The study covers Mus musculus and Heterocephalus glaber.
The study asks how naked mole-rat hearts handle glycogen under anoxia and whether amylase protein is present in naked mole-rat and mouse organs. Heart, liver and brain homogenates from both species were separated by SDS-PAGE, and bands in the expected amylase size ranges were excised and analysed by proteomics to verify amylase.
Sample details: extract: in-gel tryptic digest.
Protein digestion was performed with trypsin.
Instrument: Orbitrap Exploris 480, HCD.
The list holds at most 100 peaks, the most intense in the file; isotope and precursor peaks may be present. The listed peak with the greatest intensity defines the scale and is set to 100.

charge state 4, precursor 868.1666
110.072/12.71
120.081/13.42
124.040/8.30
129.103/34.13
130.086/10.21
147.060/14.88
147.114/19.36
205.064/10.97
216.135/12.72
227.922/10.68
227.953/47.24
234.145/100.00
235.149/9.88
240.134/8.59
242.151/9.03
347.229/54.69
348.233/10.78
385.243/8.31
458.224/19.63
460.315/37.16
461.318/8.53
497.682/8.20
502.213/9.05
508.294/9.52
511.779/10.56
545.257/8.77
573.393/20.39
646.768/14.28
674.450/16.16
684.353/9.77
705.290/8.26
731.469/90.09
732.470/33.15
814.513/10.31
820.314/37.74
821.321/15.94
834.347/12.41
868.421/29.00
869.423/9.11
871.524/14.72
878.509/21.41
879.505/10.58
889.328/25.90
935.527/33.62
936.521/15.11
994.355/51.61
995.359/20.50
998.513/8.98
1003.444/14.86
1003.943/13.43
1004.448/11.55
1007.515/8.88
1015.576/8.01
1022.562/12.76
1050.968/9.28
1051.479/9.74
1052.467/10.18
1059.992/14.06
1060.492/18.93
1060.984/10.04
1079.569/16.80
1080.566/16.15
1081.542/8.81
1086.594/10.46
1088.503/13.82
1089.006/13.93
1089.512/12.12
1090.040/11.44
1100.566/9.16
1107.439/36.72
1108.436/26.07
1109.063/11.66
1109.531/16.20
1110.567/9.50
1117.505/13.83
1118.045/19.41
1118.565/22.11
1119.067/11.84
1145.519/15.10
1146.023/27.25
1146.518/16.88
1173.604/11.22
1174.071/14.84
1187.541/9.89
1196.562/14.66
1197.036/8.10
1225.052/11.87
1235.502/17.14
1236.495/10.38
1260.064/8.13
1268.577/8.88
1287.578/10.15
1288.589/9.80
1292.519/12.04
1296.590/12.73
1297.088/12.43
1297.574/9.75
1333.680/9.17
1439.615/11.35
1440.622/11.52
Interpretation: KEAESC(+57.02)DC(+71.04)LQGFQLTHSLGGGTGSGM(+15.99)GTLLISK
P(correct): 90%
Matched intensity: 73%
Precursor neutral mass: 3468.637 Da
Residues the ladder does not order: K1-E4, Q13-S17
Fragment assignments: y1 (147.114); y2 (234.145); y3 (347.229); y4 (460.315); y5 (573.393); y6 (674.450); y7 (731.469); y8 (878.509); y9 (935.527); y10 (1022.562); y10++ (511.779); y11 (1079.569); b4 (458.224); b5 (545.257); b6 (705.290); b7 (820.314); b8 (994.355); b8++ (497.682); b9 (1107.439); b10 (1235.502); b11 (1292.519); b11++ (646.768); b12 (1439.615); b17++ (1003.444); b18++ (1059.992); b19++ (1088.503); b21++ (1145.519); b25++ (1296.590); y1-H2O (129.103); y1-NH3 (130.086); y2-H2O (216.135); y9-CH4SO (871.524); y11-CH4SO (1015.576); y15-H2O (1333.680); y21-NH3++ (1007.515); y23-H2O++ (1109.063); y24-NH3++ (1173.604); b2-H2O (240.134); b18-H2O++ (1050.968); b22-NH3++ (1187.541); b25-H2O++ (1287.578); b28-NH3++ (1440.622); GM(+15.99) internal (205.064); LQ internal (242.151); GTLL internal (385.243); immonium H (110.072); immonium F (120.081); y2 13C (235.149); y3 13C (348.233); y4 13C (461.318); y7 13C (732.470); b7 13C (821.321); y8 13C (879.505); b8 13C (995.359); b17++ 13C (1003.943); b17++ 13C2 (1004.448); b18-H2O++ 13C (1051.479); b18++ 13C (1060.492); y11 13C (1080.566); b19++ 13C (1089.006); b19++ 13C2 (1089.512); b9 13C (1108.436); b21++ 13C (1146.023); b21++ 13C2 (1146.518); b10 13C (1236.495); b25++ 13C (1297.088)